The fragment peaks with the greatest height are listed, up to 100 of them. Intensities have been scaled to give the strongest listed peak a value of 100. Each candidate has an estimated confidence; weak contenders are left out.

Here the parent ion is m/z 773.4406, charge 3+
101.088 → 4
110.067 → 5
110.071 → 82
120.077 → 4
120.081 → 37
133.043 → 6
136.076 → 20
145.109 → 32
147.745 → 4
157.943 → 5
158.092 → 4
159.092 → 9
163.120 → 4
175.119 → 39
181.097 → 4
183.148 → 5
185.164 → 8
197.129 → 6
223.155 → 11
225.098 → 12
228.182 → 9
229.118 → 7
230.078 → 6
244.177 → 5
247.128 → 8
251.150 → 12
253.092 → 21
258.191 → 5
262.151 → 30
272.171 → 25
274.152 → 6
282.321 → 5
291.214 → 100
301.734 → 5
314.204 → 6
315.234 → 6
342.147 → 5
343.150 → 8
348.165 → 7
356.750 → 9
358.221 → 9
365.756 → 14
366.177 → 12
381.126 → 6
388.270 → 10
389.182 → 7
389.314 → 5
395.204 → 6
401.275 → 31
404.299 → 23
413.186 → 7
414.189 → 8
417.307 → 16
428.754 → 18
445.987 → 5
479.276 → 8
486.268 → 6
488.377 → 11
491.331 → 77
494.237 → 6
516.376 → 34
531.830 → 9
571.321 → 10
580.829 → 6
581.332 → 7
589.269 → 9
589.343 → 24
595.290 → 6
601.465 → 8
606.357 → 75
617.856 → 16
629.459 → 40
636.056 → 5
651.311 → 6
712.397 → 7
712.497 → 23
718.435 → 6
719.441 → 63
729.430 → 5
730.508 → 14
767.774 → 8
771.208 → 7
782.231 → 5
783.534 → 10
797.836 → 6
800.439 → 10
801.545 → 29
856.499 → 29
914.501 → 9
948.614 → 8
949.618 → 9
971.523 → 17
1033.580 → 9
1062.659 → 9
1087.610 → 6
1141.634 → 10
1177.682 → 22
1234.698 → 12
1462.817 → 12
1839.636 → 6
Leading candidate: [iTRAQ4plex]-K[iTRAQ4plex]VITAFNDGLN[Deamidated]HLDSLK[iTRAQ4plex], high, 99%
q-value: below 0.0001 | Precursor neutral mass: 2317.300 Da | Order taken from the database: none
Assignments: 291.214 y1 | 404.299 y2 | 491.331 y3 | 606.357 y4 | 719.441 y5 | 856.499 y6 | 428.754 y6^2 | 971.523 y7 | 486.268 y7^2 | 1141.634 y9 | 571.321 y9^2 | 417.307 b1 | 516.376 b2 | 629.459 b3 | 315.234 b3^2 | 730.508 b4 | 365.756 b4^2 | 801.545 b5 | 401.275 b5^2 | 948.614 b6 | 1062.659 b7 | 531.830 b7^2 | 1177.682 b8 | 589.343 b8^2 | 1234.698 b9 | 617.856 b9^2 | 1462.817 b11 | 800.439 b12^2 | 914.501 b14^2 | 712.497 b4-H2O | 356.750 b4-H2O^2 | 783.534 b5-H2O | 580.829 b8-NH3^2 | 389.314 a1 | 488.377 a2 | 601.465 a3 | 767.774 precursor-NH3^3 | 223.155 internal HL-CO | 225.098 internal N[Deamidated]H-CO | 229.118 internal LN[Deamidated] | 230.078 internal ND | 251.150 internal HL | 253.092 internal N[Deamidated]H | 366.177 internal LN[Deamidated]H | 110.071 immonium H | 120.081 immonium F | 145.109 intact tag | 581.332 b8-NH3^2 isotope | 949.618 b6 isotope

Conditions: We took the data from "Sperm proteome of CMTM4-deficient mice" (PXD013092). The sample material stems from Mus musculus. Experimental condition: material: sperm; itraq mix: Cmtm4 knockout and wild type. The digesting enzyme was trypsin. The spectra were recorded on Q Exactive.